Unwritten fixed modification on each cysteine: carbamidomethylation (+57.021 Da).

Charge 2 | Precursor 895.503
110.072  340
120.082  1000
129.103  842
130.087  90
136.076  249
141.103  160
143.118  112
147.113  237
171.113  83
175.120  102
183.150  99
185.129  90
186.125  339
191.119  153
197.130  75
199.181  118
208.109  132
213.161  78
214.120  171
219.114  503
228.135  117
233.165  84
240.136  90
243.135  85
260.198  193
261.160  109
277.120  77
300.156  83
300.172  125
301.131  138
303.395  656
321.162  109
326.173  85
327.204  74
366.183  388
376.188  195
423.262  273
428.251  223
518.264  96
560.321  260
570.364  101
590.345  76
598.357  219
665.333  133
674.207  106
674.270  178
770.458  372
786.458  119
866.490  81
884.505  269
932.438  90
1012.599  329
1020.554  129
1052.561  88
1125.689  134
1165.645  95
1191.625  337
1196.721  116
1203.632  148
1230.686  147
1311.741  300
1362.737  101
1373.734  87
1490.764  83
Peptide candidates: {"FAFLDALKNPLHYLK": "90%"}
PTMs: none
Elemental formula: C88H132N20O20
Matched intensity: 62%
Bond coverage: 12 of 14
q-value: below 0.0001
From protein: ATPase family AAA domain-containing protein 3A homolog (bor, Q9VEX6)
Species: Drosophila melanogaster
Measured neutral mass: 1788.991 Da
Residues the ladder does not order: F1-A2, P10-L11
Labelled peaks:
147.113  y1
260.198  y2
423.262  y3
560.321  y4
770.458  y6
884.505  y7
1012.599  y8
1125.689  y9
1196.721  y10
1311.741  y11
786.458  y13++
219.114  b2
366.183  b3
665.333  b6
1020.554  b9
1230.686  b11
129.103  y1-H2O
130.087  y1-NH3
590.345  y10-NH3++
191.119  a2
185.129  internal AL
233.165  internal FL-CO
261.160  internal FL
300.156  internal LDA
301.131  internal HY
376.188  internal FLD
428.251  internal DALK
110.072  immonium H
120.082  immonium F
136.076  immonium Y

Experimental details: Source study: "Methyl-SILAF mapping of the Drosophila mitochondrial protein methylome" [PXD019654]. The sample analysed here came from Drosophila melanogaster. Larvae grown on holidic food with light or isotope-labelled serine; total larval proteins reduced, alkylated, trypsin-digested, desalted on C18; LC-MS/MS on Q Exactive HF. Proteolysis: trypsin. MS/MS fragmentation: HCD.